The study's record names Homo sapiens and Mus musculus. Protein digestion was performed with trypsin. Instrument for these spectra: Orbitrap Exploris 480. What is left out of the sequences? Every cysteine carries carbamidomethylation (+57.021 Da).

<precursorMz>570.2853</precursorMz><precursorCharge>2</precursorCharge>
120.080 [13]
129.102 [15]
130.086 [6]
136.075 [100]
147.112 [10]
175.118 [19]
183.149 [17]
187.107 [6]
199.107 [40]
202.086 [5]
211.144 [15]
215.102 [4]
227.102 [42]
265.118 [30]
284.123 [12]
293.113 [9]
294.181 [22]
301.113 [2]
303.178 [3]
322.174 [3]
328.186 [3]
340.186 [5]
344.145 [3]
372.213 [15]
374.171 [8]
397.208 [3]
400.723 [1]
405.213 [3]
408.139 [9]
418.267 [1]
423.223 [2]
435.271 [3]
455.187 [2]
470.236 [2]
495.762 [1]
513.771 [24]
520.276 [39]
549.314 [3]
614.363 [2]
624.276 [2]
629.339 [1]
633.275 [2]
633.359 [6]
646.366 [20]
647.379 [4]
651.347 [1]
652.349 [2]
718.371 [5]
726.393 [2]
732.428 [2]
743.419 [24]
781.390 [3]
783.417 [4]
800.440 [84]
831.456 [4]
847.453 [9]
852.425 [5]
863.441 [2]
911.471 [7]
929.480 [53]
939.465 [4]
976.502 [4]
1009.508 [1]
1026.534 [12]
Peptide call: YEDVLPEFK - confident, 99%
Mods: none | Molecular formula: C54H78N10O17 | Calculated monoisotopic mass: 1138.5546 Da | Error: +1.2 ppm | Bonds covered: 8 of 8 | Neutral mass: 1138.556 Da | Peptide ends: one end was not made by the enzyme | Order taken from the database: none
Peak assignments: Imm-F (120.080), y1-H2O (129.102), y1-NH3 (130.086), Imm-Y (136.075), y1 (147.112), a2 (265.118), b2 (293.113), y2 (294.181), int LPE-H2O (322.174), int DVL (328.186), int LPE (340.186), int EDV (344.145), int PEF (374.171), y3-H2O (405.213), b3 (408.139), y3 (423.223), y4 (520.276), y5 (633.359), y6 (732.428), y7 (847.453), y8 (976.502)